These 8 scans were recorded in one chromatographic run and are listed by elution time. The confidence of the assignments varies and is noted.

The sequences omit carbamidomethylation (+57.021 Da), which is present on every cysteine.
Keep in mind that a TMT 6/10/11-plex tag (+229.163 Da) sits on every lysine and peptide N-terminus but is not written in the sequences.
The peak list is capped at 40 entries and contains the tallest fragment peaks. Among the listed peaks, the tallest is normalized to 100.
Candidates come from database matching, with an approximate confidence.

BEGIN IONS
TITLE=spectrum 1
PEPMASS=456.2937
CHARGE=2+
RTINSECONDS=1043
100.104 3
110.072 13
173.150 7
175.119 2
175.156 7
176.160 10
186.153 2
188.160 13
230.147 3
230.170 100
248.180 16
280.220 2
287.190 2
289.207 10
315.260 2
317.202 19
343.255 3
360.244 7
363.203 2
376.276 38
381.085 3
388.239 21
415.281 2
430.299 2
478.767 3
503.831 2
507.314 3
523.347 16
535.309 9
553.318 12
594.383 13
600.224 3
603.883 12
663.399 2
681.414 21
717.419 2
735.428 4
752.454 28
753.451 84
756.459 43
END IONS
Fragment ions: none
Potential peptides: no reliable match

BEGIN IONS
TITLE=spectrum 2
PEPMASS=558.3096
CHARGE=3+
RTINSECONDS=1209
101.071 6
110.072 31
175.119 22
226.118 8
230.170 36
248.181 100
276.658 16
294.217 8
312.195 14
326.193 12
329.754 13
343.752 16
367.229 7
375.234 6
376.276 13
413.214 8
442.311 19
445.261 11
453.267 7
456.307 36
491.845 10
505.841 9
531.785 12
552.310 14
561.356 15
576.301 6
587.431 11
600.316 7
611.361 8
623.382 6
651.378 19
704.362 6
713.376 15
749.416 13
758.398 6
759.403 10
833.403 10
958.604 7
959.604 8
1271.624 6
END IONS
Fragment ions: none
Potential peptides: unidentified

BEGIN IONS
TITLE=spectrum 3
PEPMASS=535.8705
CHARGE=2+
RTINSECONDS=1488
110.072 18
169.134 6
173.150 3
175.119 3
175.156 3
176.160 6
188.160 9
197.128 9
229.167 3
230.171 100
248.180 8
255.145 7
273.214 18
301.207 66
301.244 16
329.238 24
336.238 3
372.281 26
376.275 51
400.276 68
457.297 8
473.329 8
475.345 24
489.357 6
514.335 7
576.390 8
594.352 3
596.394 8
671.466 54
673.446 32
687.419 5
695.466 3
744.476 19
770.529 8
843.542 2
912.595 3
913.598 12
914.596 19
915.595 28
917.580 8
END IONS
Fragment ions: none
Potential peptides: no peptide assigned

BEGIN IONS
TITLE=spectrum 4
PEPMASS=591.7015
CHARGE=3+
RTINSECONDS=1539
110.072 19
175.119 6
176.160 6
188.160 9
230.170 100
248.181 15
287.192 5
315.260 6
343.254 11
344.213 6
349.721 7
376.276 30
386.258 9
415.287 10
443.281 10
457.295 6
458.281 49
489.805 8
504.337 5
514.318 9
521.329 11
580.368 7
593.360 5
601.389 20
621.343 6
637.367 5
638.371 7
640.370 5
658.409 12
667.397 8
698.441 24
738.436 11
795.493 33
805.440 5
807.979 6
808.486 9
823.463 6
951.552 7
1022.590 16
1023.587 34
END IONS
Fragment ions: none
Potential peptides: no peptide assigned

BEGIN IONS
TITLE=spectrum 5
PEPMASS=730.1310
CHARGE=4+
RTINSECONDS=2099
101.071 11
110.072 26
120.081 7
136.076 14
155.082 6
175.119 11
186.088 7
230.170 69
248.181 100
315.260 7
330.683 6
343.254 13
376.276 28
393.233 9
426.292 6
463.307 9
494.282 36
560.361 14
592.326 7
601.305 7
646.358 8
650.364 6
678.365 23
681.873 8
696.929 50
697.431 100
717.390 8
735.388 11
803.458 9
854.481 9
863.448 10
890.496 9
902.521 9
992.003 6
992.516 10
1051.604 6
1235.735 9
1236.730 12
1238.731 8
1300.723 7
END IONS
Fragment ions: none
Potential peptides: unidentified

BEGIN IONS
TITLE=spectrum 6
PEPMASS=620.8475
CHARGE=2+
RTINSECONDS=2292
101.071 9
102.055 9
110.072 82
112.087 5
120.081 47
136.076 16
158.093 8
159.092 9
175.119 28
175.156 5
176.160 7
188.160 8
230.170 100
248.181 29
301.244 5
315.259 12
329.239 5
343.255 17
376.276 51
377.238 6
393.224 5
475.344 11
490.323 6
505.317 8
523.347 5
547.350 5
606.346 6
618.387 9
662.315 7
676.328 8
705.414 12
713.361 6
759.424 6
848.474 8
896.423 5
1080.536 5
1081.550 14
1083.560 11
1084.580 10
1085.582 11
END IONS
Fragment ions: y1 = 175.119, y3 = 393.224, b4 = 606.346, b6 = 848.474, y1-NH3 = 158.093, E immonium = 102.055, R-NH3 immonium = 112.087, F immonium = 120.081, intact tag = 230.170
Potential peptides:
#1 TAFGIEFAR	possible

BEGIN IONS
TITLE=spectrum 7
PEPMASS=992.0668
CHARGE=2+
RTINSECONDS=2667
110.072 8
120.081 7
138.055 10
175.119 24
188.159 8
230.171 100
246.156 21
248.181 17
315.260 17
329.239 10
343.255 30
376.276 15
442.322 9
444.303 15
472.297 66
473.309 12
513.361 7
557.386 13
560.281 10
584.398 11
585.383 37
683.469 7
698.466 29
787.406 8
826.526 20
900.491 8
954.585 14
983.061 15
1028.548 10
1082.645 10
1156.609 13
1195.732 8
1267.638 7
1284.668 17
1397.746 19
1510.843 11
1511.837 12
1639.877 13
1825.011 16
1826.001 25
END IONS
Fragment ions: none
Potential peptides: unknown

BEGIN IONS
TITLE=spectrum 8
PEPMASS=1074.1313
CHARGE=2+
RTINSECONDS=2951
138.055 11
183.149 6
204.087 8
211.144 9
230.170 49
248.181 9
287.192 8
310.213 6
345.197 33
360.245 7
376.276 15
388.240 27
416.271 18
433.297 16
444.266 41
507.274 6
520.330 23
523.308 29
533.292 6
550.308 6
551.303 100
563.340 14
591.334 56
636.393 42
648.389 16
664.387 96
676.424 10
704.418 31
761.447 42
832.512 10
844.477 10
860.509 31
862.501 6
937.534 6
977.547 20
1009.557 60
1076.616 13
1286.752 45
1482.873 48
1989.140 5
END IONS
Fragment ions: none
Potential peptides: unassigned

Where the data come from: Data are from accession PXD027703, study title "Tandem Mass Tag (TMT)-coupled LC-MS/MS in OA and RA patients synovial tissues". The sample was obtained from Homo sapiens. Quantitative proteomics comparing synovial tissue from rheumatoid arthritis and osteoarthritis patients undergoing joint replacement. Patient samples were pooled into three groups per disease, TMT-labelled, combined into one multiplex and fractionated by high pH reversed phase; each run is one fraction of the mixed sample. Sample details: run type: fraction series; material: synovial tissue; mixed groups: rheumatoid arthritis pools and osteoarthritis pools; extract: high pH reversed-phase peptide fraction. The sample was digested using trypsin. MS2 spectra: HCD, acquired on Q Exactive.